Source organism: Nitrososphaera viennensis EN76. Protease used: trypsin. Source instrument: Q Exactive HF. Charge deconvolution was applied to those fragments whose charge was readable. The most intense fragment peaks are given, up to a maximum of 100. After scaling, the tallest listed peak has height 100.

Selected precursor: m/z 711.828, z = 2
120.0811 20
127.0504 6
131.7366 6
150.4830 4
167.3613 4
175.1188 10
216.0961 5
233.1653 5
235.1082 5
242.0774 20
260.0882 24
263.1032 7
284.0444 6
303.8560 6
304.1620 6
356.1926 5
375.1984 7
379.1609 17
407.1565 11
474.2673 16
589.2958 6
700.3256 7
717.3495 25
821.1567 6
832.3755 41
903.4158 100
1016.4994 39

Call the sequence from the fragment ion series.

For the precursor at m/z 711.828 in charge state 2+, the neutral mass is 1421.641 Da.

With water plus a proton (19.018) as the starting point, the y ladder from the C-terminus reads:
y1 175.1188: +156.1010 = R
y2 304.1620: +129.0432 = E
y3 375.1984: +71.0364 = A
y4 474.2673: +99.0689 = V
y5 589.2958: +115.0285 = D
y6 717.3495: +128.0537 = Q
y7 832.3755: +115.0260 = D
y8 903.4158: +71.0403 = A
y9 1016.4994: +113.0836 = L/I
How far from the last y ion to MH+? 406.15 = a gap, not read here

Take a proton (1.007) as the start and read the b series from the N-terminus:
b? 260.0882: +259.0809 = possibly M + Q
b? 407.1565: +147.0683 = F

From these steps alone: <259.0809>FLADQDVAER. L stands for leucine or isoleucine, which have the same mass.

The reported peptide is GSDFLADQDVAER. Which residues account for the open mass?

- GSD: calculated 259.080, observed 259.0809
The peptide's calculated mass is 1421.642 Da.

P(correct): 99%
Assignments:
m/z 903.4158: y8+
m/z 832.3755: y7+
m/z 1016.4994: y9+
m/z 717.3495: y6+
m/z 260.0882: b3+
m/z 120.0811: Imm-F
m/z 242.0774: b3-H2O+
m/z 379.1609: a4+
m/z 474.2673: y4+
m/z 407.1565: b4+
m/z 175.1188: y1+
m/z 700.3256: y6-NH3+
m/z 375.1984: y3+
m/z 263.1032: internal-DF
m/z 127.0504: b2-H2O+
m/z 304.1620: y2+
m/z 589.2958: y5+
m/z 235.1082: internal-DF-CO